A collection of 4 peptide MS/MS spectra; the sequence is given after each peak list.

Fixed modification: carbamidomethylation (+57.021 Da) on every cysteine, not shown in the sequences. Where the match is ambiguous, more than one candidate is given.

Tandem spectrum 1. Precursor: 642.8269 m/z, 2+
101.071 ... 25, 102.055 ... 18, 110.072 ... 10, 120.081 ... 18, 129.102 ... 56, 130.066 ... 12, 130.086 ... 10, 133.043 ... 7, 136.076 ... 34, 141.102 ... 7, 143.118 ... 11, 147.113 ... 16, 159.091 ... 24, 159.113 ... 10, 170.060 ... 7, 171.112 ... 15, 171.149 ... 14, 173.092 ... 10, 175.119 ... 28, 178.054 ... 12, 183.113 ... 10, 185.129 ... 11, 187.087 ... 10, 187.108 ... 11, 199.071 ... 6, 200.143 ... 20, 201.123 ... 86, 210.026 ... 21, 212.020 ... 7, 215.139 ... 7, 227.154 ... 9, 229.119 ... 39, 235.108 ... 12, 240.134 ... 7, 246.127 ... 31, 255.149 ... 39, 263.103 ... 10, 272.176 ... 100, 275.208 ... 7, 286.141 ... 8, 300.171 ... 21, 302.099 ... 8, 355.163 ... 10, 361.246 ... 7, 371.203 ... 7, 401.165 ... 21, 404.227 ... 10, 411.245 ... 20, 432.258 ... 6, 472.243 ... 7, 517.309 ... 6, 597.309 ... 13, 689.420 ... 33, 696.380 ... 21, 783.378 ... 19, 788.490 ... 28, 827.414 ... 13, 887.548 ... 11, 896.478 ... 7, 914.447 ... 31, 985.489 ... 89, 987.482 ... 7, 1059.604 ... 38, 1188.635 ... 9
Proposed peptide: WIASMVADVHR, almost certain
Precursor error: -4.1 ppm; Intensity explained: 31%
Fragment annotation:
imm(H)	110.072
imm(W)	159.091
y1+	175.119
a2+	272.176
int VAD	286.141
b2+	300.171
b3+	371.203
y3+	411.245
y5+	597.309
y6+	696.380
y7+	827.414
y8+	914.447
y9+	985.489

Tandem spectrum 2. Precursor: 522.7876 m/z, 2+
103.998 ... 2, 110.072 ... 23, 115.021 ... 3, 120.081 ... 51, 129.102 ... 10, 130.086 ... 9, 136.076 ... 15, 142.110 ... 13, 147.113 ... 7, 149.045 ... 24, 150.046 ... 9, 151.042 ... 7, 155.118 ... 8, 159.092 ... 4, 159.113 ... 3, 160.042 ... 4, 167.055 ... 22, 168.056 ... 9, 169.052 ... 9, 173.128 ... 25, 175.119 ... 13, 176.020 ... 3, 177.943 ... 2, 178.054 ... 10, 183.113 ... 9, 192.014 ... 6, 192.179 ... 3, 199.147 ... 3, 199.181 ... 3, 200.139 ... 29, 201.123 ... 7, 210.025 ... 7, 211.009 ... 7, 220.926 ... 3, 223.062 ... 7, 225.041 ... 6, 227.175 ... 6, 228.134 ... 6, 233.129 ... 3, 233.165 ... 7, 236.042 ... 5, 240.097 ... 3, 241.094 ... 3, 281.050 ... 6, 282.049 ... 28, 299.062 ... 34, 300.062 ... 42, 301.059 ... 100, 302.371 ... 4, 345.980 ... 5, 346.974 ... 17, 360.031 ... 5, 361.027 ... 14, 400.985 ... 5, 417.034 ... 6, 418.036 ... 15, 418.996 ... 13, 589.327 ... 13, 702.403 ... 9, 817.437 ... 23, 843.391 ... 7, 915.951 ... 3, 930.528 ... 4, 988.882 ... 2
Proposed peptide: NLDLSLVDR, highly likely
Precursor error: -0.5 ppm; Intensity explained: 13%
Fragment annotation:
y1+	175.119
a2+	200.139
b2+	228.134
y5+	589.327
y6+	702.403
y7+	817.437
y8+	930.528

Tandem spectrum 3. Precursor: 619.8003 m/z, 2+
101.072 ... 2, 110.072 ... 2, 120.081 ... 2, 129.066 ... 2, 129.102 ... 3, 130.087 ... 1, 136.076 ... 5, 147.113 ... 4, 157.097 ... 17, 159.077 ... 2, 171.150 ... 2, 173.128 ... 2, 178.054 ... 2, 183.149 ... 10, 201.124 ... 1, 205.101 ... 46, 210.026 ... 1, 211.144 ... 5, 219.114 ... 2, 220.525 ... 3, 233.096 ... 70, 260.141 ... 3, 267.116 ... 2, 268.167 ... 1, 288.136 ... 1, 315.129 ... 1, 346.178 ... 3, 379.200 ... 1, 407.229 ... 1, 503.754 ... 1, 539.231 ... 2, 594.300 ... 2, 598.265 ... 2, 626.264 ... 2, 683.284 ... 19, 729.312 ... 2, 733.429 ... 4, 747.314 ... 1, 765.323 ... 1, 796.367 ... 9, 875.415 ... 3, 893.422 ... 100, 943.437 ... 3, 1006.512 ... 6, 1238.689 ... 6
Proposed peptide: TMIPLGSCTMK, almost certain
Precursor error: -0.7 ppm; Intensity explained: 81%
Fragment annotation:
y1-H2O+	129.102
y1-NH3+	130.087
y1+	147.113
int IP-CO	183.149
a2+	205.101
int IP	211.144
b2+	233.096
y2-H2O+	260.141
int PLG	268.167
b3+	346.178
y3+	379.200
y9++	503.754
y4+	539.231
y5+	626.264
y6+	683.284
y7+	796.367
y8-H2O+	875.415
y8+	893.422
b9-H2O+	943.437
y9+	1006.512

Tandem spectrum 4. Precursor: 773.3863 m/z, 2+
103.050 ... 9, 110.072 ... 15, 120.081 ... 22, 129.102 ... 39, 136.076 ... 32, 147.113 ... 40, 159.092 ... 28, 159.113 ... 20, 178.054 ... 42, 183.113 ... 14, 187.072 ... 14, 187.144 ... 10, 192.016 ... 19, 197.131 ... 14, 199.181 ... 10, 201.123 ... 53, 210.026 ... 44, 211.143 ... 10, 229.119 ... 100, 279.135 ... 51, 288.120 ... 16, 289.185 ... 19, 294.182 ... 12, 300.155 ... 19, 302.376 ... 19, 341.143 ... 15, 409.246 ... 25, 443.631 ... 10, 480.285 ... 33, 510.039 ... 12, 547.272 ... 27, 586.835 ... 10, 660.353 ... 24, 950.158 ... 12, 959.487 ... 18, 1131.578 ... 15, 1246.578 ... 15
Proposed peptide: IDADTADAILEEAAK, almost certain
Precursor error: +0.7 ppm; Intensity explained: 42%
Fragment annotation:
y1-H2O+	129.102
y1+	147.113
a2+	201.123
b2+	229.119
int ADT	288.120
y3+	289.185
b3+	300.155
y5+	547.272
y6+	660.353
y9+	959.487
y11+	1131.578

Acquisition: The digest was prepared with trypsin. Instrument used: Orbitrap Fusion. Fragment m/z values are singly charged equivalents where a charge could be assigned, and as recorded otherwise.